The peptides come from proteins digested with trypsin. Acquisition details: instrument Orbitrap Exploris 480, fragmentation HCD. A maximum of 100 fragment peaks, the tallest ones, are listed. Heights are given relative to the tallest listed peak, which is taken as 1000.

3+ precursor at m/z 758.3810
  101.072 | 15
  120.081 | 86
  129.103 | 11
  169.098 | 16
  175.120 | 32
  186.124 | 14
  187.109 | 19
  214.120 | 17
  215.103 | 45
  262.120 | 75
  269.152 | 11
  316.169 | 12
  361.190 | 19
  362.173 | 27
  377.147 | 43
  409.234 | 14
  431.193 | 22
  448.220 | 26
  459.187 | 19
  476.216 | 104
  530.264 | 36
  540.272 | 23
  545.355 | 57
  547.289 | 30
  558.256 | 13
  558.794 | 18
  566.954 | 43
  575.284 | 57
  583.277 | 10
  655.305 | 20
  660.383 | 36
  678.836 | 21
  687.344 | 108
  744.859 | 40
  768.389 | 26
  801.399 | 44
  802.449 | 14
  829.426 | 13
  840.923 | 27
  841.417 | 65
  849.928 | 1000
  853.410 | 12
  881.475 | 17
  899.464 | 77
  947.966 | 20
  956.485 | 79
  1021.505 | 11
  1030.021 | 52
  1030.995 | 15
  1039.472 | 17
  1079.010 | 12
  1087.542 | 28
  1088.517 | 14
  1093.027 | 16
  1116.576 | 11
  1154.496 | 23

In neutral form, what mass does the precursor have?
A neutral mass of 2272.121 Da follows from (m/z − 1.00728) × 3.

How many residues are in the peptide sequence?
Residues: 20.

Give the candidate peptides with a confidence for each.
VDFNVPLDQEGNVADDTRIR (0.99)

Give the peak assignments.
- 101.072: Q immonium
- 120.081: F immonium
- 175.120: y1
- 186.124: internal-NV-CO
- 187.109: a2
- 214.120: internal-NV
- 215.103: b2
- 262.120: internal-FN
- 361.190: internal-FNV
- 362.173: b3
- 377.147: internal-DFN
- 448.220: a4
- 459.187: b4-NH3
- 476.216: b4
- 545.355: y4
- 547.289: a5
- 558.256: b5-NH3
- 558.794: y10 2+
- 575.284: b5
- 583.277: internal-PLDQE
- 655.305: b6-NH3
- 660.383: y5
- 678.836: y12-NH3 2+
- 687.344: y12 2+
- 744.859: y13 2+
- 768.389: b7-NH3
- 801.399: y14 2+
- 829.426: y7-NH3
- 840.923: y15-H2O 2+
- 841.417: y15-NH3 2+
- 849.928: y15 2+
- 899.464: y16 2+
- 947.966: y17-NH3 2+
- 956.485: y17 2+
- 1021.505: y18-NH3 2+
- 1030.021: y18 2+
- 1079.010: y19-NH3 2+
- 1087.542: y19 2+
- 1116.576: y10

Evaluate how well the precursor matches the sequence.
That is an error of +5.6 ppm, since the calculated m/z is 758.3767.